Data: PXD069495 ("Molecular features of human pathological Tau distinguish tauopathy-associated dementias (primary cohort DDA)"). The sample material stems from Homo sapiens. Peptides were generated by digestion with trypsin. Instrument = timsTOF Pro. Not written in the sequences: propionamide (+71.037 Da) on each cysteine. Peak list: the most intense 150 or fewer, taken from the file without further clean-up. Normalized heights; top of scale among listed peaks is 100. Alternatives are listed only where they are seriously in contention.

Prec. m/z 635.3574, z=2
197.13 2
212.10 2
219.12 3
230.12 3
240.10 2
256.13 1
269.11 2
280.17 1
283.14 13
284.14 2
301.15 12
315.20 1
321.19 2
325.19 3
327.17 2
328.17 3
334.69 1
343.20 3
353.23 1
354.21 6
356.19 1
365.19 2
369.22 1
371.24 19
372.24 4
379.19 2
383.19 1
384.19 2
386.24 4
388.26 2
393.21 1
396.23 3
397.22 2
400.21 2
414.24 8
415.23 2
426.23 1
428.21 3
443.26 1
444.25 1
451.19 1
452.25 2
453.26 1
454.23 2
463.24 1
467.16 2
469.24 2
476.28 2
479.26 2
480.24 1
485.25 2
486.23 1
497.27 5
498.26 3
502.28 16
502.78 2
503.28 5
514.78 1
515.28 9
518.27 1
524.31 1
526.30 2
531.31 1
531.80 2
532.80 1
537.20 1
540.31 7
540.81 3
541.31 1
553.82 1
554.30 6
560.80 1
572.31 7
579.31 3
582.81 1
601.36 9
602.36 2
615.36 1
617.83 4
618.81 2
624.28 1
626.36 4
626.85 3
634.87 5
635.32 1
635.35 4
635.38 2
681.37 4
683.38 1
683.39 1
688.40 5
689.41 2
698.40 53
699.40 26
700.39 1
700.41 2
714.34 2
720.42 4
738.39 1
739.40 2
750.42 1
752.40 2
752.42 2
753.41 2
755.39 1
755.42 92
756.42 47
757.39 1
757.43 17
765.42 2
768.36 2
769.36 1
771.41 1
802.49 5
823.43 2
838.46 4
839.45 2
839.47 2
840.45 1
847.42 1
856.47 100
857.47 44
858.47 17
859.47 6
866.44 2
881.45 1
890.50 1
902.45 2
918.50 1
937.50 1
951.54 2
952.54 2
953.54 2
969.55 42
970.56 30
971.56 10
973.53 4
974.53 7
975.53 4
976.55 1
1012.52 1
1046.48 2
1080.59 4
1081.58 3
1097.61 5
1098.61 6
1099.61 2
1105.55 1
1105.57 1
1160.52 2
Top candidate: ATQLTGPVMPVR
Probability: 0.99
Modified residues: none
Calculated monoisotopic mass: 1268.6911 Da
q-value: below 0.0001
From protein: Large ribosomal subunit protein eL13 (RPL13, P26373)
Residues: 147-158
Neutral mass: 1268.700 Da
Stretches of unproven order: A1-T2, P10-R12
Marked peaks: 197.13 is internal PV, 212.10 is internal TQ-18, 230.12 is internal TQ, 283.14 is b3-18, 284.14 is b3-18 13C, 301.15 is b3, 328.17 is internal PVM, 343.20 is internal TQL, 353.23 is y3-18, 354.21 is y3-17, 371.24 is y3, 372.24 is y3 13C, 386.24 is a4, 396.23 is b4-18, 414.24 is b4, 444.25 is internal TQLT, 476.28 is y9-18(2+), 485.25 is y4-17, 497.27 is b5-18, 498.26 is b5-17, 502.28 is y4, 503.28 is y4 13C, 515.28 is b5, 540.31 is y10-18(2+), 540.81 is y10-18(2+) 13C, 541.31 is y10-18(2+) 13C2, 554.30 is b6-18, 572.31 is b6, 601.36 is y5, 602.36 is y5 13C, 626.36 is prec-18(2+), 626.85 is prec-18(2+) 13C, 681.37 is y6-17, 698.40 is y6, 699.40 is y6 13C, 738.39 is y7-17, 750.42 is b8-18, 755.42 is y7, 756.42 is y7 13C, 757.43 is y7 13C2, 838.46 is y8-18, 839.45 is y8-17, 839.47 is y8-18 13C, 840.45 is y8-17 13C, 856.47 is y8, 857.47 is y8 13C, 858.47 is y8 13C2, 859.47 is y8 13C3, 881.45 is b9-18, 951.54 is y9-18, 952.54 is y9-17, 953.54 is y9-17 13C, 969.55 is y9, 970.56 is y9 13C, 971.56 is y9 13C2, 1080.59 is y10-17, 1097.61 is y10, 1098.61 is y10 13C, 1099.61 is y10 13C2